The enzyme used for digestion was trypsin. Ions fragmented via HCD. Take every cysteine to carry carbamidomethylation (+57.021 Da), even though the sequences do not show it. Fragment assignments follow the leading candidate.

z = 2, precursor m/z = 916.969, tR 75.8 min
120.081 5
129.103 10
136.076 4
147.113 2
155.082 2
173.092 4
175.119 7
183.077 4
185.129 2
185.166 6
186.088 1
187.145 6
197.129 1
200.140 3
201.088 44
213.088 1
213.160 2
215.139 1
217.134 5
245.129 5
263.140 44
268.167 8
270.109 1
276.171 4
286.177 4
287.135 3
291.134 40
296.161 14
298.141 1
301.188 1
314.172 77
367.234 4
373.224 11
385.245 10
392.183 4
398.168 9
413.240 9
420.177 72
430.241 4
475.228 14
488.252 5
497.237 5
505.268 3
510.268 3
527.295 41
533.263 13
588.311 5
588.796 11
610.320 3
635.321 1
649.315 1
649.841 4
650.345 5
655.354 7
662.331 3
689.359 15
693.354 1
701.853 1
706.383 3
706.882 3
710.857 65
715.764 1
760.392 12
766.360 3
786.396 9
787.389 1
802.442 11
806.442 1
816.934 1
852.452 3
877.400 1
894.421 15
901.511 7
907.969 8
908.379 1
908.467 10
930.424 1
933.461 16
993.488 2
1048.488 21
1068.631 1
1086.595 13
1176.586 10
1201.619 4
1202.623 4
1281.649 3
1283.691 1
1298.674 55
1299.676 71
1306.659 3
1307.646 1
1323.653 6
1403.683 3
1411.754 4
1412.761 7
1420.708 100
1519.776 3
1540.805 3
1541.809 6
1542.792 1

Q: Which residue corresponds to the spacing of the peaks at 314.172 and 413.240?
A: gap=99.068; residue=valine (V); residue mass=99.068

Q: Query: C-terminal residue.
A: Residue: arginine (R).

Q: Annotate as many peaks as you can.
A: {"y1 +R": 175.12, "y4 +PAS": 430.24, "y5 +P": 527.30, "y6 +Q": 655.35, "y7 +M": 786.40, "y8 +F": 933.46, "y9 +D": 1048.49, "y10 +K": 1176.59, "y10^2": 588.80, "y11 +F": 1323.65, "y11^2": 662.33, "y12 +P": 1420.71, "y12^2": 710.86, "y13 +V": 1519.78, "y13^2": 760.39, "y14^2 +L": 816.93, "y15^2 +A": 852.45, "b2 +EA": 201.09, "b3 +L": 314.17, "b4 +V": 413.24, "b11": 1306.66, "y5-NH3": 510.27, "y12-H2O^2": 701.85, "b2-H2O": 183.08, "b3-H2O": 296.16, "b12-H2O^2": 693.35, "a2": 173.09, "a3": 286.18, "a4": 385.25, "parent-H2O^2": 907.97, "parent-NH3^2": 908.47, "int(AL)": 185.13, "int(LV-CO)": 185.17, "int(VP)": 197.13, "int(LV)": 213.16, "int(PF-CO)": 217.13, "int(PF)": 245.13, "int(FK)": 276.17, "int(PFK)": 373.22, "int(PFKD)": 488.25, "int(PFKDF)": 635.32, "int(PFKDFM)": 766.36, "imm. F": 120.08}

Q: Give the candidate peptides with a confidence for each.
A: EALVPFKDFMQPPASR
Match probability: 99%

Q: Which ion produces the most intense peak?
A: That peak, m/z 1420.708, is y12: the last 12 residues (PFKDFMQPPASR), charge 1+.

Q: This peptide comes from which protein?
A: Protein MON2 homolog (MON2, Q7Z3U7), residues 1696 to 1711.

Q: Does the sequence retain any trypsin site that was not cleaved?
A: The enzyme failed to cut after K7, giving a count of 1.